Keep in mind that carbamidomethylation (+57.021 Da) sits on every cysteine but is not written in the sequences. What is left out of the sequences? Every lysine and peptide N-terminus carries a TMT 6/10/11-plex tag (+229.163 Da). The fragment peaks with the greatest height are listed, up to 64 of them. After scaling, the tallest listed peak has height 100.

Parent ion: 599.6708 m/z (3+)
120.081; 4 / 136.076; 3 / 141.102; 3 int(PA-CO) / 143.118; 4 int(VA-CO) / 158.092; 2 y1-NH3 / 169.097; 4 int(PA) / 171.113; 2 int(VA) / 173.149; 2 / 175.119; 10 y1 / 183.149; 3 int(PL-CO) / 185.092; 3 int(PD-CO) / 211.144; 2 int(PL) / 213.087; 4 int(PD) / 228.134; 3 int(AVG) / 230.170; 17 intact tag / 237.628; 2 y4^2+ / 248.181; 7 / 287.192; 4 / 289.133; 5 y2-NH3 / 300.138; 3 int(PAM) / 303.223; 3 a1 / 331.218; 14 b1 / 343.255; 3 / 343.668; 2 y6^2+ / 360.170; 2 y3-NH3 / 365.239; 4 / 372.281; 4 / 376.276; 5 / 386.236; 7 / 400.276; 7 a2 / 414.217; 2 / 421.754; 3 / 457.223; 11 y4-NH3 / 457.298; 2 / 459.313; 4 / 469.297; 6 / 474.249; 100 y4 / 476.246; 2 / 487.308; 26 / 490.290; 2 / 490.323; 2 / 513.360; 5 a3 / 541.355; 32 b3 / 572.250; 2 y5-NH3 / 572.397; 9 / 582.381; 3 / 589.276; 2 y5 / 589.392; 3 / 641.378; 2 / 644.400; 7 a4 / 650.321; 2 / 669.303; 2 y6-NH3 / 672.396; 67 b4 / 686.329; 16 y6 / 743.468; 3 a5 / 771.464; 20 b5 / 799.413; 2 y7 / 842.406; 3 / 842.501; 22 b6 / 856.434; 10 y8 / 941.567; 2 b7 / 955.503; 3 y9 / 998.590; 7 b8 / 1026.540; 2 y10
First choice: TPLMVAVGLPDPAMR - 99%
PTMs: only the fixed ones
Chemical formula: C77[13C]4H138N19[15N]O21S2
Mass error: +0.8 ppm
Share of listed intensity explained: 79%
Bond coverage: 11 of 14
Order taken from the database: P2-L3, P12-M14

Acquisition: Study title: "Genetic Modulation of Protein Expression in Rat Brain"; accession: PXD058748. Source species: Rattus norvegicus. Sample conditions: material: whole brain. Digestion of the proteins employed trypsin. Precursors were fragmented using HCD; instrument: Orbitrap Fusion.